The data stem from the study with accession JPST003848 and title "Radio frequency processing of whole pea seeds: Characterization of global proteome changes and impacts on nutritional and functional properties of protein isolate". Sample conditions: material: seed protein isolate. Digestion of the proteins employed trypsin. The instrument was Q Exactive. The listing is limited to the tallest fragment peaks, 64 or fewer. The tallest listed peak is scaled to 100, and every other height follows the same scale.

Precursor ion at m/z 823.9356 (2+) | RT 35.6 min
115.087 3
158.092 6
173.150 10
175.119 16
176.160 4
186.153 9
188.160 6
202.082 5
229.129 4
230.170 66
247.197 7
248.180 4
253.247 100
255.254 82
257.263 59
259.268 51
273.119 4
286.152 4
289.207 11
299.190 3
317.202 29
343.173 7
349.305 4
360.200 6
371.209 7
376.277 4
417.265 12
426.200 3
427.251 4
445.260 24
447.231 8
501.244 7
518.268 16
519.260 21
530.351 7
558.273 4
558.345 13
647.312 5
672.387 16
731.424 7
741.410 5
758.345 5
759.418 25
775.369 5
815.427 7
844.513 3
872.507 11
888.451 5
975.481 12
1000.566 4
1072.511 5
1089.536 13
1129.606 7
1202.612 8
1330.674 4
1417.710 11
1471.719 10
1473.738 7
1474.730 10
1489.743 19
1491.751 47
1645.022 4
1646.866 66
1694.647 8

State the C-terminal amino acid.
The residue is arginine (R).

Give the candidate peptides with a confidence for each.
(tmt)-SQLNSLQEASGGAR
Reliability: secure, 99%
Runners-up: none

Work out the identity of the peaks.
175.119 is y1, 360.200 is y4, 447.231 is y5, 518.268 is y6, 647.312 is y7, 775.369 is y8, 888.451 is y9, 975.481 is y10, 1089.536 is y11, 1202.612 is y12, 1330.674 is y13, 317.202 is b1, 445.260 is b2, 558.345 is b3, 672.387 is b4, 759.418 is b5, 872.507 is b6, 1000.566 is b7, 1129.606 is b8, 158.092 is y1-NH3, 229.129 is y2-NH3, 286.152 is y3-NH3, 343.173 is y4-NH3, 501.244 is y6-NH3, 758.345 is y8-NH3, 1072.511 is y11-NH3, 427.251 is b2-H2O, 741.410 is b5-H2O, 289.207 is a1, 417.265 is a2, 530.351 is a3, 731.424 is a5, 844.513 is a6, 815.427 is precursor-NH3(2+), 1646.866 is precursor, 202.082 is internal SGG, 273.119 is internal ASGG, 230.170 is tag ion